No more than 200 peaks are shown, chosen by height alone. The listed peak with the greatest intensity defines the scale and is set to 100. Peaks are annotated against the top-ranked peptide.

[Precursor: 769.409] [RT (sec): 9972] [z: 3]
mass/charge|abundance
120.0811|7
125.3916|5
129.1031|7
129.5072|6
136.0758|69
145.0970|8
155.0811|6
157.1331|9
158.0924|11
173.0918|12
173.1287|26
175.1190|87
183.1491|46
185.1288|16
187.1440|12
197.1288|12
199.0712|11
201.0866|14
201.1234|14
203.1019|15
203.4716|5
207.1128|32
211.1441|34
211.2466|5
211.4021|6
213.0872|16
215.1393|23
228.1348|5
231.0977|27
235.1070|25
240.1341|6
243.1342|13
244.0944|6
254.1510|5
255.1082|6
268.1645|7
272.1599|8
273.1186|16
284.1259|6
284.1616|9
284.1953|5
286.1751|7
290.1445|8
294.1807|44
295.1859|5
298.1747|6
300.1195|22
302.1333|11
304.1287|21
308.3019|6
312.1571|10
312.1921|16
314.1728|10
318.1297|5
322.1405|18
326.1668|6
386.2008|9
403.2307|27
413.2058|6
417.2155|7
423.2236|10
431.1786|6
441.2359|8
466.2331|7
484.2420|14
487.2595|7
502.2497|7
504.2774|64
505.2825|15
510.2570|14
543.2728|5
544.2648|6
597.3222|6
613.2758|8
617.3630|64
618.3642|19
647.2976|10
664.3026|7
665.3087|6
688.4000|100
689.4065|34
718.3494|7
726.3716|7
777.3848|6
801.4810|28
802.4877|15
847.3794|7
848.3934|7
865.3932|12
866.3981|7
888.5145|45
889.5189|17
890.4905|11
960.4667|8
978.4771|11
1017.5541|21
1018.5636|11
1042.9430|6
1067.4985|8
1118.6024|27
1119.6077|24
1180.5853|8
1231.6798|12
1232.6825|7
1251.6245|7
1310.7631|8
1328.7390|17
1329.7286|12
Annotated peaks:
688.40 → y6
175.12 → y1
136.08 → immonium Y
504.28 → y4
617.36 → y5
183.15 → int LP-CO
888.51 → y8
294.18 → int PLT-H2O
211.14 → int LP
689.41 → y6+i
207.11 → a2
801.48 → y7
1118.60 → y10
403.23 → y3
231.10 → int TE
173.13 → int SL-CO
235.11 → b2
1119.61 → y10+i
215.14 → int LT
300.12 → int TES-H2O
304.13 → b3-H2O
1017.55 → y9
618.36 → y5+i
322.14 → b3
889.52 → y8+i
1328.74 → y12
213.09 → int TE-H2O
273.12 → y2-NH3
185.13 → int LA
312.19 → int PLT
505.28 → y4+i
802.49 → y7+i
203.10 → int TE-CO
201.09 → int EA
201.12 → int SL
243.13 → int EL
1231.68 → y11
865.39 → b8
187.14 → int LT-CO
197.13 → int LT-H2O
978.48 → b9
1018.56 → y9+i
158.09 → y1-NH3
314.17 → int AEL
647.30 → b6-H2O
157.13 → int LA-CO
386.20 → y3-NH3
441.24 → int PLTE
290.14 → y2
272.16 → int ASL
960.47 → b9-H2O
847.38 → b8-H2O
718.35 → b7-H2O
1232.68 → y11+i
286.18 → int ALT
866.40 → b8+i
417.22 → b4-H2O
268.16 → int ALT-H2O
431.18 → int TEAE
254.15 → int ASL-H2O
295.19 → int PLT-H2O+i
318.13 → int TES
ID: YASLTEAELPLTESLALTIDR
Confidence: 0.99
Calculated monoisotopic mass: 2305.2053 Da
Cleavages seen: 15 of 20
Source protein: 2,3-bisphosphoglycerate-dependent phosphoglycerate mutase (gpmA, B4EST0)
Protein's organism: Proteus mirabilis
Order taken from the database: Y1-A2, L4-E8
Likely interfering peptide: TAEAAVQSVIEDQATALEALDDEYLKER, 4+, precursor 770.38. Ions: b2 173.09, b3 302.13, b6 543.27, y8 1067.50, y9 1180.59, y10 1251.62

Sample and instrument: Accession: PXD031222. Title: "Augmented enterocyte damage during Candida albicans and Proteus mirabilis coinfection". The study covers Candida albicans and Proteus mirabilis HI4320. The protease used was trypsin. Note that the instrument was Q Exactive HF.